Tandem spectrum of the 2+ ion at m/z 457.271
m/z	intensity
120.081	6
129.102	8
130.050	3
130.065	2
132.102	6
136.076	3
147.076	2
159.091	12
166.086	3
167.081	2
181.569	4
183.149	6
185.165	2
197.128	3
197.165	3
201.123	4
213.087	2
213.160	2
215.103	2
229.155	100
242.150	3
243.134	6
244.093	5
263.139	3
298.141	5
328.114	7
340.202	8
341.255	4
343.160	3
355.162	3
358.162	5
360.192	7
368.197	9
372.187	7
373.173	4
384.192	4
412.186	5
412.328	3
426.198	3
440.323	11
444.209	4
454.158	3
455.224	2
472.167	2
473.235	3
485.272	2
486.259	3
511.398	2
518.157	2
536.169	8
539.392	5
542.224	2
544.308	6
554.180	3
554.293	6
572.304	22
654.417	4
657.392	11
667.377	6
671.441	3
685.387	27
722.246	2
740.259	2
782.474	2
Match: DQKTVIPI
Match confidence: weak
Other possibilities: KAGDTVIPL [weak]
Neutral mass: 912.527 Da
Matched peaks for the first candidate:
229.155: y2
685.387: b6
572.304: b5
657.392: a6
372.187: b3
544.308: a5
554.293: b5-H2O
667.377: b6-H2O
132.102: y1
244.093: b2
201.123: int. TV
355.162: b3-NH3
473.235: b4
213.160: int. VI
455.224: b4-H2O
185.165: int. VI-CO

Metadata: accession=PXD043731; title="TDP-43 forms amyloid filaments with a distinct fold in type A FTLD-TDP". Organism of origin: Homo sapiens. Proteolytic enzyme: chymotrypsin. Fragmentation was carried out by HCD, with Orbitrap Eclipse as the instrument.